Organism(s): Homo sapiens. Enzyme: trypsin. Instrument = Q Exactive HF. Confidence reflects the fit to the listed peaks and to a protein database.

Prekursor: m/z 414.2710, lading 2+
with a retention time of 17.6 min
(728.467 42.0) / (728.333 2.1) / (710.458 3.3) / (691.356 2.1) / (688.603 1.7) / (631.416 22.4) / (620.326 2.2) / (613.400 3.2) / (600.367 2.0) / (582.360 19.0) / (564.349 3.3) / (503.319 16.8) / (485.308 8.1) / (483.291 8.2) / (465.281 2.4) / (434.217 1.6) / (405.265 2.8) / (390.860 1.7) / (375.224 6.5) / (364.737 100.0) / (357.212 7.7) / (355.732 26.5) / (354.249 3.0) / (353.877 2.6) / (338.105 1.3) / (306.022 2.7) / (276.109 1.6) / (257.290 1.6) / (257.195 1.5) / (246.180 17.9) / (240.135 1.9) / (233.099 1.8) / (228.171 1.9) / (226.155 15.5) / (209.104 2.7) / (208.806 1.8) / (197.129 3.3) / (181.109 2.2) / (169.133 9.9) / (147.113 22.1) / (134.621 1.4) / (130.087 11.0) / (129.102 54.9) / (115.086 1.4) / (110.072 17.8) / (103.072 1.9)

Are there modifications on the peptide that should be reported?
No modifications to list.

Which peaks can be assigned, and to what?
y1-18 at 129.102 | y1-17 at 130.087 | y1 at 147.113 | a2 at 169.133 | b2 at 197.129 | internal-PK at 226.155 | y2-18 at 228.171 | y2 at 246.180 | internal-KK at 257.195 | internal-PKK at 354.249 | y6-18^2 at 355.732 | y3-18 at 357.212 | y6^2 at 364.737 | y3 at 375.224 | parent-18^2 at 405.265 | internal-PKKE at 483.291 | y4-18 at 485.308 | y4 at 503.319 | b5-18 at 564.349 | b5 at 582.360 | y5-18 at 613.400 | y5 at 631.416 | y6-18 at 710.458 | y6 at 728.467

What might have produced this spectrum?
VPKKEVK
Probability correct: 0.99

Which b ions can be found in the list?
b2 and b5.

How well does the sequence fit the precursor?
The calculated m/z equals 414.2711; accordingly, the error equals -0.2 ppm.